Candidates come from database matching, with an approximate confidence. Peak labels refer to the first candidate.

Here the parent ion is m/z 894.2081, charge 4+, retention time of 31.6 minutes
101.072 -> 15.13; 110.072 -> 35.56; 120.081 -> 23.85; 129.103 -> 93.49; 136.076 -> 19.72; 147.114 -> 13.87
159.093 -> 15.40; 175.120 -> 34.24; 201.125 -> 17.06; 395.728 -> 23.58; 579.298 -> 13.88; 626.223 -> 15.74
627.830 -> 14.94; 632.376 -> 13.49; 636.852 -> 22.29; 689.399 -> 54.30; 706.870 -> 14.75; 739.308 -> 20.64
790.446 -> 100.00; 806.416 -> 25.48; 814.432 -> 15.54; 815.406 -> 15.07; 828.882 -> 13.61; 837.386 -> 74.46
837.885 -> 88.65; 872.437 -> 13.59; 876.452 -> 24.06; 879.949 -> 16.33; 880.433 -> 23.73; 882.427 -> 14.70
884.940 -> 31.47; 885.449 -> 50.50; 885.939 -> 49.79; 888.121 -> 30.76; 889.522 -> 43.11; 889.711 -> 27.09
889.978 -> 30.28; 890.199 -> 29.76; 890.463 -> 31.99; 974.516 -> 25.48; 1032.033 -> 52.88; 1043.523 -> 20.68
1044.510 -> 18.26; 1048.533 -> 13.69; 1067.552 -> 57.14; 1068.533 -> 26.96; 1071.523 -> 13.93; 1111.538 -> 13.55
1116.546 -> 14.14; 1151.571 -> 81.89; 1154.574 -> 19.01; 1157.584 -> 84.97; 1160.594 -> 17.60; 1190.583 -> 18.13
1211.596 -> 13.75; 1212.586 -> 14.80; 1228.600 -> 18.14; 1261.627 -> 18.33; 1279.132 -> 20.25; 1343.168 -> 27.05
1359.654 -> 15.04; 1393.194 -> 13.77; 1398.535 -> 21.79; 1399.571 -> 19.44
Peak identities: y1 +R at 175.12; y5 at 632.38; y6 +G at 689.40; y7 +T at 790.45; y7^2 at 395.73; y8 +V at 889.52; y12^2 at 636.85; y18^2 at 974.52; y19^2 +D at 1032.03; y20^2 +A at 1067.55; y21^2 +W at 1160.59; y22^3 +P at 806.42; y25^2 +EGD at 1359.65; b2 +IS at 201.13; b11 at 1157.58; b11^2 at 579.30; b12^2 +P at 627.83; b21^2 at 1151.57; b23^2 +PG at 1228.60; b24^2 +T at 1279.13; b25^2 +Q at 1343.17; parent-18^4 at 889.71; Q immonium at 101.07; F immonium at 120.08; W immonium at 159.09
Peptide: ISLSLRDAEGDPWADATERFAPGTQVTGTVEKR
Probability: 0.90
Mods: none | Error: +4.9 ppm | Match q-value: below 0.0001 | Source protein: Ribosomal protein S1, putative (DVU_1469, Q72C15) | Taxon: Nitratidesulfovibrio vulgaris | Residues the ladder does not order: I1-S2, L3-A8, E9-D11, A16-A21, P22-G23, T29-K32

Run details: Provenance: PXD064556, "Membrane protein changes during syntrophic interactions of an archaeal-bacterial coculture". Species listed for the study: Nitratidesulfovibrio vulgaris str. Hildenborough and Methanococcus maripaludis S2. The sample: material: whole cells; medium: CCMA medium, anaerobic, 37 °C; time: stationary phase. Protease: trypsin. How were the spectra acquired? On Orbitrap Exploris 480, using HCD.